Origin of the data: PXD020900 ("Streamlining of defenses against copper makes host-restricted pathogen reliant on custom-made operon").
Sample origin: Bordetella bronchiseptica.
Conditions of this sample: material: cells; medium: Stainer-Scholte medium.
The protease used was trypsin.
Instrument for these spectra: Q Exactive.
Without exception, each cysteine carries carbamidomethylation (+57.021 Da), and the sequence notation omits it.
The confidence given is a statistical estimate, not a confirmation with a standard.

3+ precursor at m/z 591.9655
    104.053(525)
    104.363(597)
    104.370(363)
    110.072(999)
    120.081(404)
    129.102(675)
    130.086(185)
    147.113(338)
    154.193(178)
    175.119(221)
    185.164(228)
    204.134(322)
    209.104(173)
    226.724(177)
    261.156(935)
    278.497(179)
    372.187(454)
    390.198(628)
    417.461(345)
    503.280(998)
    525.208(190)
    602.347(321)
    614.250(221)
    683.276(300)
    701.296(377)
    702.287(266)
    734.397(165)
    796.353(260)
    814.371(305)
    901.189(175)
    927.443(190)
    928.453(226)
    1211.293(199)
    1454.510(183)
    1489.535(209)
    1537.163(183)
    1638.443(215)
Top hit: EEFHASILNMVIEGGK
Match probability: 99%
Molecular formula: C78H124N20O25S
Theoretical neutral mass: 1772.8767 Da
Intensity explained: 68%
Bond coverage: 10 of 15
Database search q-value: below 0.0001
Protein: Large ribosomal subunit protein bL25 (rplY, Q7WNY3)
Observed mass: 1772.875 Da
Order taken from the database: E1-A5, N9-M10
Fragment matches: y1 147.113 | y2 204.134 | y3 261.156 | y4 390.198 | y5 503.280 | y6 602.347 | b5 614.250 | b6 701.296 | b7 814.371 | b8 927.443 | y1-H2O 129.102 | y1-NH3 130.086 | y4-H2O 372.187 | b4-H2O 525.208 | b6-H2O 683.276 | b7-H2O 796.353 | internal-HA 209.104 | imm. M 104.053 | imm. H 110.072 | imm. F 120.081